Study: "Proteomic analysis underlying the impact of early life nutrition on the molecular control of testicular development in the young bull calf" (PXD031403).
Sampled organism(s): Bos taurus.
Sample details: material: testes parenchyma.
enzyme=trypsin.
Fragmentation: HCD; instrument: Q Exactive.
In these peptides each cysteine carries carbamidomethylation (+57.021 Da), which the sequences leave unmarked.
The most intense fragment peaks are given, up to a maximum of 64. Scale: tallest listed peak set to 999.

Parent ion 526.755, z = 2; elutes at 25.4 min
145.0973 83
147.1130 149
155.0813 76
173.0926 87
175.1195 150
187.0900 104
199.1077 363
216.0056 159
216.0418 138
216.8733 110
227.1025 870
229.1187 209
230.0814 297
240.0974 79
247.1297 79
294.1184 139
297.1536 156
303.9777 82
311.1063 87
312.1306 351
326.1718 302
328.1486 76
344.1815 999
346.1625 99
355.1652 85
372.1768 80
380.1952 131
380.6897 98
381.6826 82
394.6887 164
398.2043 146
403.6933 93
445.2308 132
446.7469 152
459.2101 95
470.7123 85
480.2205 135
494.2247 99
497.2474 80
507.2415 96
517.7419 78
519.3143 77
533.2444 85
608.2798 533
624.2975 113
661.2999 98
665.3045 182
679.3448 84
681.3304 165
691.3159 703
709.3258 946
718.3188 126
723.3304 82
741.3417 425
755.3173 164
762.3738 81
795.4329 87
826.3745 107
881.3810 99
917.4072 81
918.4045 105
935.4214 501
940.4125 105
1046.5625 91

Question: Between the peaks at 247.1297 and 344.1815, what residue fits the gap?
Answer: Here the gap is 97.0518, a match for proline (P) with its residue mass of 97.0528.

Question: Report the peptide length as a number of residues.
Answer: 10 residues in total.

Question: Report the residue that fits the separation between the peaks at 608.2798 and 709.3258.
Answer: The match is threonine (T): gap 101.0460, residue mass 101.0477.

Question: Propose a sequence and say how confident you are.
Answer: SSHPAQTPEV (very strong, 99%)

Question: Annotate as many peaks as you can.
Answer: y2+ +EV at 247.13 | y3+ +P at 344.18 | y4+ +T at 445.23 | b3+ +SSH at 312.13 | b5+ +PA at 480.22 | b6+ +Q at 608.28 | b7+ +T at 709.33 | b7++ at 355.17 | b8++ +P at 403.69 | b9+ +E at 935.42 | y2-H2O+ at 229.12 | y3-H2O+ at 326.17 | b3-H2O+ at 294.12 | b7-H2O+ at 691.32 | b7-H2O++ at 346.16 | b8-H2O++ at 394.69 | b9-H2O+ at 917.41 | b9-NH3+ at 918.40 | b9-H2O++ at 459.21 | a7+ at 681.33 | internal TP at 199.11 | internal PE at 227.10 | internal PAQ at 297.15 | internal TPE at 328.15 | internal PAQT at 398.20 | internal PAQTPE at 624.30